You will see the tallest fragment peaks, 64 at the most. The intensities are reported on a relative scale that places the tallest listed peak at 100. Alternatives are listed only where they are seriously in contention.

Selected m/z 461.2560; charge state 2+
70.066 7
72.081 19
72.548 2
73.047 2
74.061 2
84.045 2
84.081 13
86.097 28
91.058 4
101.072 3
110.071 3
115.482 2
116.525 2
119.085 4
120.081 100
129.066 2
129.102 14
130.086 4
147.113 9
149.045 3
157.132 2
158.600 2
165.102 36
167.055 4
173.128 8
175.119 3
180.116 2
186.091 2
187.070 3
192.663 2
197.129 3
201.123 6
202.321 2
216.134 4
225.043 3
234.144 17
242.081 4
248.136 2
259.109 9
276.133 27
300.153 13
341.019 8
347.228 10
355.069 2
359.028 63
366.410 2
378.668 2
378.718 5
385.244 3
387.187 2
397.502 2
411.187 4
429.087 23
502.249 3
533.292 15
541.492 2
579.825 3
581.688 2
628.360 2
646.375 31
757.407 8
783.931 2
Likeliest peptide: FQIADISK
Assignment confidence: 99%
Molecular formula: C42H68N10O13
Calculated mass: 920.4967 Da
Mass error: +0.8 ppm
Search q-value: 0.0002
Protein match: THIF-type NAD/FAD binding fold domain-containing protein (BATR1942_11495, A0ABN3ZBT4)
Position in protein: 156-163
Taxon: Bacillus atrophaeus
Measured neutral mass: 920.497 Da
Identified fragments: 84.045 [immonium Q-NH3] | 84.081 [immonium K-NH3] | 86.097 [immonium L/I] | 101.072 [immonium Q] | 120.081 [immonium F] | 129.102 [y1-H2O] | 130.086 [y1-NH3] | 147.113 [y1] | 173.128 [internal IS-CO] | 187.070 [internal AD] | 201.123 [internal IS] | 216.134 [y2-H2O] | 234.144 [y2] | 248.136 [a2] | 259.109 [b2-NH3] | 276.133 [b2] | 300.153 [internal IAD] | 347.228 [y3] | 378.718 [y7-H2O^2+] | 387.187 [internal ADIS] | 533.292 [y5] | 628.360 [y6-H2O] | 646.375 [y6] | 757.407 [y7-NH3]

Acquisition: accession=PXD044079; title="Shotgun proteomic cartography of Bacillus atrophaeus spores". The sample was obtained from Bacillus atrophaeus ATCC 9372. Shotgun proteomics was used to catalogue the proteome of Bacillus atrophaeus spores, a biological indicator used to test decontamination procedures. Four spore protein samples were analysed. Experimental condition: strain: ATCC 9372; material: spores; extract: SDS-PAGE single band, trypsin digest. Proteolysis: trypsin. Spectrometer: Q Exactive HF.